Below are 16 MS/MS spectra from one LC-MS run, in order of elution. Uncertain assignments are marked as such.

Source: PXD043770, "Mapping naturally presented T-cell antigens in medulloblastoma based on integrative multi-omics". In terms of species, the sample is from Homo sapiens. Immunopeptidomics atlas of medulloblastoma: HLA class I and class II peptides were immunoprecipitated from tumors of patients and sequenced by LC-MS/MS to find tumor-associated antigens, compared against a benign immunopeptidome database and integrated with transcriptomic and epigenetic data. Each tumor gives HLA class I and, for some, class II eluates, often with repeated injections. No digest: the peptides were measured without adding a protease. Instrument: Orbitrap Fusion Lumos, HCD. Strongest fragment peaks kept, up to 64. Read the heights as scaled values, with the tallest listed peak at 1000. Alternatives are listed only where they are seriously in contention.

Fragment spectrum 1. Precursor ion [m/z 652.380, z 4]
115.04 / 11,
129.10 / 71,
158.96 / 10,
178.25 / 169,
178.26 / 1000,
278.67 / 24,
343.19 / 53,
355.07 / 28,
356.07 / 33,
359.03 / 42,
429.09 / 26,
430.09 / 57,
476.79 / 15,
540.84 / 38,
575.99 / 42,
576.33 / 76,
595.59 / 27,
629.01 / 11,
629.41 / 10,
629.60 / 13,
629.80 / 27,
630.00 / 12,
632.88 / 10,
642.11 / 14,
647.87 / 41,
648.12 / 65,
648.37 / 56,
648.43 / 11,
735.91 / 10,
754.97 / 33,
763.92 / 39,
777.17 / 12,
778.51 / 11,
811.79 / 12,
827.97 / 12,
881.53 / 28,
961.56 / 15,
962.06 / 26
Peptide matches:
#1 PKRKAKGDAKGDKAKVKDEPQRR 60%
What each peak is:
- y15³⁺ isotope, 576.33
- precursor-NH3⁴⁺, 648.12
- precursor-NH3⁴⁺ isotope, 648.37
- y5²⁺, 343.19
- y15³⁺, 575.99
- precursor-H2O⁴⁺, 647.87
- y13²⁺, 763.92
- b10²⁺, 540.84
- b8, 881.53
- b18²⁺ isotope, 962.06
- y4²⁺, 278.67
- b9²⁺, 476.79
- b18²⁺, 961.56
- y14²⁺, 827.97

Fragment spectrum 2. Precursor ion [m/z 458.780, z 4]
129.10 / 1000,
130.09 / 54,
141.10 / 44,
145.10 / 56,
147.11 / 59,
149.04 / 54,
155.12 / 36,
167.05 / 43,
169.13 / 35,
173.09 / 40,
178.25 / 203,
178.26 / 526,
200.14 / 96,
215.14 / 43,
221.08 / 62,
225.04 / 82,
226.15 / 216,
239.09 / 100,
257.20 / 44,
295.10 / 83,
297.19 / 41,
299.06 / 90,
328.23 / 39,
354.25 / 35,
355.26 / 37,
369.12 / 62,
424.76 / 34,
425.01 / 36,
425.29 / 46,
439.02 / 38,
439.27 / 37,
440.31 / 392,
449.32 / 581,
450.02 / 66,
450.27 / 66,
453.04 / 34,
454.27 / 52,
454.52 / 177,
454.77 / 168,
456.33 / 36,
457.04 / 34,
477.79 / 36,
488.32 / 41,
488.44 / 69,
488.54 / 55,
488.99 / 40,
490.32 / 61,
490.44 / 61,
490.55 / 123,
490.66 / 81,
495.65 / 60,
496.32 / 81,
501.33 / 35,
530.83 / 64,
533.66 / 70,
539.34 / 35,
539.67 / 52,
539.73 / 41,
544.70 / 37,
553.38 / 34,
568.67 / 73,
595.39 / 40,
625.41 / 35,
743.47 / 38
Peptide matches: no reliable match

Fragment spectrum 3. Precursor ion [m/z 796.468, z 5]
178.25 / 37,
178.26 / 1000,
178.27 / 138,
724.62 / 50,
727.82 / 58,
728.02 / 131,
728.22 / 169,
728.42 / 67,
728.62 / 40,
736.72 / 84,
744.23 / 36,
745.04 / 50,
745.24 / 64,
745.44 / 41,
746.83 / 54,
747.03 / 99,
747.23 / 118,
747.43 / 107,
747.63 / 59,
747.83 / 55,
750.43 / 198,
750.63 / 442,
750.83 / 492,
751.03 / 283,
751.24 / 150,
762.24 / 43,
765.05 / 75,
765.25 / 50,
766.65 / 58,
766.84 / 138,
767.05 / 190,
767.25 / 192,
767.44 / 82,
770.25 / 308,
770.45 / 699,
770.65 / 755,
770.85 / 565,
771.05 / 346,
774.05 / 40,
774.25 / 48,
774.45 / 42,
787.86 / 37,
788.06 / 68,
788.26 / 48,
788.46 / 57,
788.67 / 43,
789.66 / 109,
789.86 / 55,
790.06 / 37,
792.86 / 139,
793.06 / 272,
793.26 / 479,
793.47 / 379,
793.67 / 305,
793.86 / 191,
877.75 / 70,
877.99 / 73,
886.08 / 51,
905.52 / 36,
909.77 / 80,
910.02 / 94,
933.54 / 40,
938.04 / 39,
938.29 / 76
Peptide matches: not identified

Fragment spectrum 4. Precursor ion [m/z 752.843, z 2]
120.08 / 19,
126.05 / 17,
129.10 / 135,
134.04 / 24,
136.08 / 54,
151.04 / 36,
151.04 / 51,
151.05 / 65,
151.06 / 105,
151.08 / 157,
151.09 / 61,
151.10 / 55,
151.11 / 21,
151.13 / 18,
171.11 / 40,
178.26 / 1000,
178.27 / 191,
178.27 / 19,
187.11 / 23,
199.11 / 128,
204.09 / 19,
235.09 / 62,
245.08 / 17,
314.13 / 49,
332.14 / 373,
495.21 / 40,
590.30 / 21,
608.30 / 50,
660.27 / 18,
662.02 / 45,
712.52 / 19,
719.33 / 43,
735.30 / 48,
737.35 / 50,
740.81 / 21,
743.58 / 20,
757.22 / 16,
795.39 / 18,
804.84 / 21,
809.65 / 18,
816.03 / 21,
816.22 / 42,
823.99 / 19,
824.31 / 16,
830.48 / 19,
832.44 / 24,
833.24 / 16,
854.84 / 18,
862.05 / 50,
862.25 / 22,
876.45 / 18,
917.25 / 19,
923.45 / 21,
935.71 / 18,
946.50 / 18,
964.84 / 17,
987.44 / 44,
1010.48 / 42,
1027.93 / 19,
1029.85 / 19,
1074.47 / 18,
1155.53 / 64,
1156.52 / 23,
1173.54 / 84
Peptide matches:
#1 VSSYEKTQSYPTD 99%
Theoretical neutral mass: 1503.6729 Da | Explained intensity: 23% | Protein match: Protein kinase C and casein kinase substrate in neurons protein 2 (PACSIN2, Q9UNF0) | Order taken from the database: V1-S2, S3-T7
What each peak is:
- y3, 332.14
- b10, 1173.54
- b10-H2O, 1155.53
- y2, 235.09
- Y immonium, 136.08
- y3-H2O, 314.13
- b9, 1010.48
- y4, 495.21
- y1, 134.04
- b2, 187.11
- b10-NH3, 1156.52
- b8, 923.45
- b7, 795.39

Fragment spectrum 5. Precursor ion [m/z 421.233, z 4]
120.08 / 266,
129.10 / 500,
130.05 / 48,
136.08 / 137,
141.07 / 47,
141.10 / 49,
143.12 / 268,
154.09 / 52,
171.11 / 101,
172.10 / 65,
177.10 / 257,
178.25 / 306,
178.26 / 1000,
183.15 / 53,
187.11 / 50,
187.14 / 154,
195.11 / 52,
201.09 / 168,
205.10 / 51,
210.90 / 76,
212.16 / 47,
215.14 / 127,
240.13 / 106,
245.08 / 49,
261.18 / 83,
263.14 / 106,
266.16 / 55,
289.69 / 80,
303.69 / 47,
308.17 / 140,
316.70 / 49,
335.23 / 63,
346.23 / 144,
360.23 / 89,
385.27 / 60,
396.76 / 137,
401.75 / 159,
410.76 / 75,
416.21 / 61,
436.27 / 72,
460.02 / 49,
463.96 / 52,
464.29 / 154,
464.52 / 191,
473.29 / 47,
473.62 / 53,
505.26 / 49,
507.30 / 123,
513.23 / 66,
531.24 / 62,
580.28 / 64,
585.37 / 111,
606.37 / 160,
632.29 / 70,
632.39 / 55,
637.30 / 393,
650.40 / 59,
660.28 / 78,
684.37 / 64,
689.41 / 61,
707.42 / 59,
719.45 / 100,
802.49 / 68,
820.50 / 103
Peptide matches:
#1 AVHKAVLTIDEKGTEA 99%
Theoretical neutral mass: 1680.9046 Da | Explained intensity: 23% | Protein match: Alpha-1-antitrypsin (SERPINA1, P01009) | Order taken from the database: A1-V2, I9-E11, K12-A16
What each peak is:
- a2, 143.12
- y2-H2O, 201.09
- b6, 606.37
- b8-H2O²⁺, 401.75
- b3, 308.17
- b5, 507.30
- b8, 820.50
- b2, 171.11
- b7, 719.45
- b7²⁺, 360.23
- b8²⁺, 410.76
- b4, 436.27
- b8-H2O, 802.49
- int. EKGT, 416.21
- y5, 505.26
- b6²⁺, 303.69

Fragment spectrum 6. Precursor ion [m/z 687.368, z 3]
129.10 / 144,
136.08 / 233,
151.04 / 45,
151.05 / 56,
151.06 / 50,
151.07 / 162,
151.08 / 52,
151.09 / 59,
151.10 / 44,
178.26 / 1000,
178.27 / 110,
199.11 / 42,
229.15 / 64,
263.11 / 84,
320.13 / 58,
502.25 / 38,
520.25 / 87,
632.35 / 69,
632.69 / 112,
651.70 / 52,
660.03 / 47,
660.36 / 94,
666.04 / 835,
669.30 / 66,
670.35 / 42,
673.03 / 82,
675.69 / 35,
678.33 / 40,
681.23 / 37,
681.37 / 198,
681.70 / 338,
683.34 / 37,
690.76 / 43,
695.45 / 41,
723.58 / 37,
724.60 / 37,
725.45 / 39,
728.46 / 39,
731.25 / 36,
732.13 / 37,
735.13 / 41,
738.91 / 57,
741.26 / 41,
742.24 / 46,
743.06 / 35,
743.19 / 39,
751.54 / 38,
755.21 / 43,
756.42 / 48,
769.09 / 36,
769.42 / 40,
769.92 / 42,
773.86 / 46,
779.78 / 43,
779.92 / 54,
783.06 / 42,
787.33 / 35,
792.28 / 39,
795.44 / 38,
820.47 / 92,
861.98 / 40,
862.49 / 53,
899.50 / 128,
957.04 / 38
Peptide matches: unidentified

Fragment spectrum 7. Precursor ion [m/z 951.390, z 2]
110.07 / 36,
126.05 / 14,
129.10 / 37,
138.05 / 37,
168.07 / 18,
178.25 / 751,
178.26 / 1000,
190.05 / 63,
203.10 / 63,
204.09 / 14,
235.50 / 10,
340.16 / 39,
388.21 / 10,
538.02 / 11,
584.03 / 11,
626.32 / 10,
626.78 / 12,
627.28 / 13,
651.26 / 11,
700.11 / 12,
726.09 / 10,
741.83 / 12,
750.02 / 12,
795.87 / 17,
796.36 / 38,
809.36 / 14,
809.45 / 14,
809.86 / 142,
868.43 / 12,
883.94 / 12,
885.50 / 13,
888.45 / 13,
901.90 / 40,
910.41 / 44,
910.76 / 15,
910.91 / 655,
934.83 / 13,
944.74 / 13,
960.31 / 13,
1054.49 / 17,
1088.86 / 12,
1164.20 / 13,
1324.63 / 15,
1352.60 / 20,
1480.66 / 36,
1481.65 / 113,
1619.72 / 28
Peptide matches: none found

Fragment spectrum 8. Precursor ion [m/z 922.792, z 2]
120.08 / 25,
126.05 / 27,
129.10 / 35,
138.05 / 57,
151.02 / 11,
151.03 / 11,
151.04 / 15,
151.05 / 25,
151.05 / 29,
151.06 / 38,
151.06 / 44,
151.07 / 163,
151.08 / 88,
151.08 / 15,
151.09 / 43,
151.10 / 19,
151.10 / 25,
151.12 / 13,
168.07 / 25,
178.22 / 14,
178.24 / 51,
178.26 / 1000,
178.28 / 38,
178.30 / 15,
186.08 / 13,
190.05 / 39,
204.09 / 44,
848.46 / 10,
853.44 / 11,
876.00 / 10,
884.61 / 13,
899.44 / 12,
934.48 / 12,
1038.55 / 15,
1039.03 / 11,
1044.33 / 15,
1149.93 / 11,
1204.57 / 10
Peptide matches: no confident match

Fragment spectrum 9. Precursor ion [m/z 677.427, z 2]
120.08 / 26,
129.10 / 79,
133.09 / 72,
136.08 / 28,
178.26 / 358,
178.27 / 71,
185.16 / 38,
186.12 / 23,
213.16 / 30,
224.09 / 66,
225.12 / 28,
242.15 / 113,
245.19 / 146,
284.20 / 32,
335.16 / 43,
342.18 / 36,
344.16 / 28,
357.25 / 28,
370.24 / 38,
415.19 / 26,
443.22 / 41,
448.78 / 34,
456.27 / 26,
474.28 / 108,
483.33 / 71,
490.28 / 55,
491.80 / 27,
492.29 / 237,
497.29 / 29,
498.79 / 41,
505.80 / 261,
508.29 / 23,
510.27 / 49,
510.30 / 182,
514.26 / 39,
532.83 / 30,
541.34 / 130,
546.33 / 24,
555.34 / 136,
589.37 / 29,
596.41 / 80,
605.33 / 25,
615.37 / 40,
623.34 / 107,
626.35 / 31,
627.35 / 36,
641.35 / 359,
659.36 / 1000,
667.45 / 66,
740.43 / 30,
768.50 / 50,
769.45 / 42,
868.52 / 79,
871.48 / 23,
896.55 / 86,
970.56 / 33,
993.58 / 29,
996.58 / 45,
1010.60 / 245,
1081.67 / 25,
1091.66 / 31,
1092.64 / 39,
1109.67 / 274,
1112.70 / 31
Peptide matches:
#1 IQKILATGANVIL 99%
Theoretical neutral mass: 1352.8391 Da | Explained intensity: 34% | Protein match: T-complex protein 1 subunit alpha (TCP1, P17987) | Order taken from the database: I1-Q2, G8-A9
What each peak is:
- b11, 1109.67
- b10²⁺, 505.80
- b10, 1010.60
- y2, 245.19
- b11²⁺, 555.34
- b2, 242.15
- b9, 896.55
- b5, 596.41
- b4, 483.33
- b6, 667.45
- b7, 768.50
- b11-NH3, 1092.64
- b3, 370.24
- int. GANV, 342.18
- b9²⁺, 448.78
- b11-H2O, 1091.66
- y11, 1112.70
- y8-H2O, 740.43
- b10-NH3, 993.58
- b10-NH3²⁺, 497.29
- int. TGAN, 344.16
- b2-NH3, 225.12
- a11, 1081.67
- b11-H2O²⁺, 546.33

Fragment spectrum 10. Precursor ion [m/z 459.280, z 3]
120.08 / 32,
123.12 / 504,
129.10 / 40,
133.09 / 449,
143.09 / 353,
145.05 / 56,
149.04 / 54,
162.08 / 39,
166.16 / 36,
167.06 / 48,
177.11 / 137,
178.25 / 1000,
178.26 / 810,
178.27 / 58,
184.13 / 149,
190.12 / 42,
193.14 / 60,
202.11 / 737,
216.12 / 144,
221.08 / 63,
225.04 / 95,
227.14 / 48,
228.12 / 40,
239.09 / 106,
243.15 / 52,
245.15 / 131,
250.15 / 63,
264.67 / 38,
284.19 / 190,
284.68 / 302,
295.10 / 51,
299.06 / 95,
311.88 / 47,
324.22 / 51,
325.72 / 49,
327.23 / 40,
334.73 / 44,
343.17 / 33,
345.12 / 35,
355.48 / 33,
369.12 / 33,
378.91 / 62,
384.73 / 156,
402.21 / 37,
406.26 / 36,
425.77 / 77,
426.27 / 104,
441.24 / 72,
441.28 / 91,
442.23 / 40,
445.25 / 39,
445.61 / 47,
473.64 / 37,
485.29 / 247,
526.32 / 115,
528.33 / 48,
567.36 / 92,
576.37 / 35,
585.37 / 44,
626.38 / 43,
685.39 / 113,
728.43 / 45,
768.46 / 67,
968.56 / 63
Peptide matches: no reliable match

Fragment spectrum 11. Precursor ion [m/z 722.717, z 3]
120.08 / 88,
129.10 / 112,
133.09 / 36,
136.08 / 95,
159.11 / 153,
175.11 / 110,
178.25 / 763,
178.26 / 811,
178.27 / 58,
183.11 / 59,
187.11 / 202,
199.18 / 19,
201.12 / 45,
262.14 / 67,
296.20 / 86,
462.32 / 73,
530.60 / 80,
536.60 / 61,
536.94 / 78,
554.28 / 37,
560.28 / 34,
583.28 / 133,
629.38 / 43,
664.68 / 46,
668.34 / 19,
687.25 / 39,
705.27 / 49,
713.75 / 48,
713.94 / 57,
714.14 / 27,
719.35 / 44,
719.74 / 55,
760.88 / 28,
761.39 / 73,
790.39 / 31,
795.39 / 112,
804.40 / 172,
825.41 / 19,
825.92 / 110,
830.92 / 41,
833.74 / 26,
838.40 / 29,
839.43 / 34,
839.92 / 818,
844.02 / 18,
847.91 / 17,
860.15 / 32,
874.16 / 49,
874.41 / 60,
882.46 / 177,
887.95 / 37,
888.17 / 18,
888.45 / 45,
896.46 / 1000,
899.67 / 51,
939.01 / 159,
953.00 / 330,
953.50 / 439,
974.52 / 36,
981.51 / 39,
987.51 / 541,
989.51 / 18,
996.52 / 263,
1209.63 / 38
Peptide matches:
#1 VPDRDPASPLRMANSALISVG 90%
Theoretical neutral mass: 2165.1263 Da | Explained intensity: 55% | Protein match: Transmembrane glycoprotein NMB (GPNMB, Q14956) | Order taken from the database: V1-D5, P6-S8, P9-M12, A13-N14, V20-G21
What each peak is:
- b17²⁺, 896.46
- b16²⁺, 839.92
- b19-H2O²⁺, 987.51
- b18²⁺ isotope, 953.50
- b18²⁺, 953.00
- b19²⁺, 996.52
- int. SV, 187.11
- b15²⁺, 804.40
- int. SV-CO, 159.11
- b5, 583.28
- b15-H2O²⁺, 795.39
- y2, 175.11
- y3, 262.14
- int. IS-H2O, 183.11
- int. IS, 201.12
- b17-NH3²⁺ isotope, 888.45
- b16-H2O²⁺, 830.92
- b17-NH3²⁺, 887.95
- b8, 838.40
- b14²⁺, 760.88
- b12²⁺, 668.34

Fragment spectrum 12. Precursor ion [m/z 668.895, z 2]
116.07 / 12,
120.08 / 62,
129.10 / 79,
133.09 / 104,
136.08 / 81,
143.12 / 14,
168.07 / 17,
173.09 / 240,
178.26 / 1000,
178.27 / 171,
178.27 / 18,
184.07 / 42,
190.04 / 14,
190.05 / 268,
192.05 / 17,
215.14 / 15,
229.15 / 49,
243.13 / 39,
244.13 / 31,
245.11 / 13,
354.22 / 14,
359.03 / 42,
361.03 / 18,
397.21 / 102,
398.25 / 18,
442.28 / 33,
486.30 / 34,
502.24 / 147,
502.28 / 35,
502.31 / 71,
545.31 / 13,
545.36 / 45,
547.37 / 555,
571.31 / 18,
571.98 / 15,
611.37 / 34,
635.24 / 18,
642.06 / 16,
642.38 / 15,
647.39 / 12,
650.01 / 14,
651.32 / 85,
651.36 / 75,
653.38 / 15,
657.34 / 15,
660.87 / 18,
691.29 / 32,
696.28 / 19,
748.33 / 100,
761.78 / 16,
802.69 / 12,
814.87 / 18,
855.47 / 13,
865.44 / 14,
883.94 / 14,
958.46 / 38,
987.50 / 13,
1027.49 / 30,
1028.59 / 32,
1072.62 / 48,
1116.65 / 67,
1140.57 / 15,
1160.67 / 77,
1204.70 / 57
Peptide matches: no peptide assigned

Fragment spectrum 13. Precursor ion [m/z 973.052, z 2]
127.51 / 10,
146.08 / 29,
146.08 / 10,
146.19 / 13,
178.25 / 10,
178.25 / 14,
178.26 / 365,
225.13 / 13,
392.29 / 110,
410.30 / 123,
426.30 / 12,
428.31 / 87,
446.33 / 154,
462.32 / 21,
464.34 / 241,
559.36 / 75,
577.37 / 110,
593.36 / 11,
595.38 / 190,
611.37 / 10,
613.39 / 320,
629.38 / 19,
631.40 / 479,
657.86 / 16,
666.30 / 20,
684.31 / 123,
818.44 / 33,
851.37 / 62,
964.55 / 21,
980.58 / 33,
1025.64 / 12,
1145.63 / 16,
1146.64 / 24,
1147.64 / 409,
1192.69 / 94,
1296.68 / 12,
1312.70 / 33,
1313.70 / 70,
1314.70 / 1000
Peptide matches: no confident match

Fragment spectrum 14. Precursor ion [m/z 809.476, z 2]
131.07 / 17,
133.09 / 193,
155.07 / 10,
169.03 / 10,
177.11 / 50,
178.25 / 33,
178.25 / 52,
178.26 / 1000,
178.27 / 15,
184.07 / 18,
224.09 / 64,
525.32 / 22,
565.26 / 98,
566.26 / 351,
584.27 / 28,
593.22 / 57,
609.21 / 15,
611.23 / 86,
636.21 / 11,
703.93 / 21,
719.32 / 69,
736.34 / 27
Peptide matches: not identified

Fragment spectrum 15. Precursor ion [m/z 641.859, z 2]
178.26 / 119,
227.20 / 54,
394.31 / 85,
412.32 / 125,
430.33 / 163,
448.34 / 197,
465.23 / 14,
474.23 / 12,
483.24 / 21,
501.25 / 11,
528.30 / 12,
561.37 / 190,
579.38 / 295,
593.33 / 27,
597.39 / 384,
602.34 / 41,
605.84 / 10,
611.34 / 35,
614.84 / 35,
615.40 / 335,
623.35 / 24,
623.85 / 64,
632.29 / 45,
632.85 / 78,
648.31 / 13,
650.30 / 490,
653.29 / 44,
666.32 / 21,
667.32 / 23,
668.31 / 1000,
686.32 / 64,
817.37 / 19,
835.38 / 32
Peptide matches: no confident match

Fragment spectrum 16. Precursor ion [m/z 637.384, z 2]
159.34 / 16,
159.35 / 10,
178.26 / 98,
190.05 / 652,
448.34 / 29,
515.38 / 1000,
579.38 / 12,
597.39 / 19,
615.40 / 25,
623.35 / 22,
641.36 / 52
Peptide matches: unassigned